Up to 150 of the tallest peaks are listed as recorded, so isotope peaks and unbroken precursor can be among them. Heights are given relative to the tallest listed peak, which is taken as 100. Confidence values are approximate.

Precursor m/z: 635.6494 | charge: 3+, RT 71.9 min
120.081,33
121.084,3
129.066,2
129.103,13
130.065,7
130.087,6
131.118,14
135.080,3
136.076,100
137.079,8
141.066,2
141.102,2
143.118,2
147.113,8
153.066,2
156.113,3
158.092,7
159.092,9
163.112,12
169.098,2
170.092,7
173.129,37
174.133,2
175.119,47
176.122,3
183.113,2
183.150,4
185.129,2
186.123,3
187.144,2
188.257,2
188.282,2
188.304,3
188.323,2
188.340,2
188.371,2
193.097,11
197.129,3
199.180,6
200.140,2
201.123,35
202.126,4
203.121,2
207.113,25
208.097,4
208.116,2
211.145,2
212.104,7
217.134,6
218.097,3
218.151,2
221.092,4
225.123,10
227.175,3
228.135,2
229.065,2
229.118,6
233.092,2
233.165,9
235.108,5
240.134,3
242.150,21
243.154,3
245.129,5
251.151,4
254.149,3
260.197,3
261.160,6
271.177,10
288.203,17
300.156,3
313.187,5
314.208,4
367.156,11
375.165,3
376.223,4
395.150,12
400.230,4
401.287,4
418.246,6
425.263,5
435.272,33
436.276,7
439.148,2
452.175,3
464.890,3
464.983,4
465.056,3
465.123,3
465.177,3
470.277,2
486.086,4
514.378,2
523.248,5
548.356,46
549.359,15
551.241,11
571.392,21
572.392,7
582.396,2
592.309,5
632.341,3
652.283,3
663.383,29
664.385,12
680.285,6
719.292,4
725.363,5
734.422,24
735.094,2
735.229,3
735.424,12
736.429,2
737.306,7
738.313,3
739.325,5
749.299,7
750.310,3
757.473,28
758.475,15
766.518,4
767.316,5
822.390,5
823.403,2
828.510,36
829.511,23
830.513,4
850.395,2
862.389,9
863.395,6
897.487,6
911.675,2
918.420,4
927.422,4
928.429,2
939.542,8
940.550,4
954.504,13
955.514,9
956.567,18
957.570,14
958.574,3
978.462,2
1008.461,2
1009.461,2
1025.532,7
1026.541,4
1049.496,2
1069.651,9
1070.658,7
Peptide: IQEGVESLAGYADIFLR with an aluminium ion in place of three protons (+23.958 Da) (unlocalised)
Conf.: 90%
Protein's organism: Homo sapiens
Observed mass: 1903.926 Da
Explained peaks:
imm(F)	120.081
imm(F) M+1	121.084
internal AG	129.066
imm(Y)	136.076
imm(Y) M+1	137.079
y1-NH3	158.092
internal SL-CO	173.129
internal SL-CO M+1	174.133
y1	175.119
y1 M+1	176.122
internal SL-H2O	183.113
internal LA	185.129
internal GY-CO	193.097
internal SL	201.123
internal SL M+1	202.126
internal YA-CO	207.113
internal YA-CO M+1	208.116
internal GY	221.092
b2-NH3	225.123
internal VE	229.118
internal IF-CO	233.165
internal YA	235.108
b2	242.150
b2 M+1	243.154
internal IF	261.160
y2-NH3	271.177
y2	288.203
internal ADI	300.156
a3	367.156
b3	395.150
y3-NH3	418.246
y3	435.272
y3 M+1	436.276
b4	452.175
a5	523.248
y4	548.356
y4 M+1	549.359
b5	551.241
y5	663.383
y5 M+1	664.385
b6	680.285
y6	734.422
y6 M+1	735.424
y6 M+2	736.429
a7	739.325
b7-H2O	749.299
b7	767.316
b8-H2O	862.389
b8-H2O M+1	863.395
y7	897.487
y8	954.504
y8 M+1	955.514
b10	1008.461
b10 M+1	1009.461

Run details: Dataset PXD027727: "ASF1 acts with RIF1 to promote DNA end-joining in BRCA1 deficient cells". This sample is of Homo sapiens origin. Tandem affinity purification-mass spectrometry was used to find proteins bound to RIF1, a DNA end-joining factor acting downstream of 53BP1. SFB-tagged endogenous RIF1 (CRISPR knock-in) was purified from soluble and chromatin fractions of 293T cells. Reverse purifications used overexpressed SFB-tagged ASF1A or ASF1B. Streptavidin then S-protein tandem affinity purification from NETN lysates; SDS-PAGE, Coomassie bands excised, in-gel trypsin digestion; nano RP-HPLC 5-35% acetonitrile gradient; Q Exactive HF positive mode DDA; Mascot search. Digested with trypsin. The instrument was Q Exactive HF, and the fragmentation method was HCD.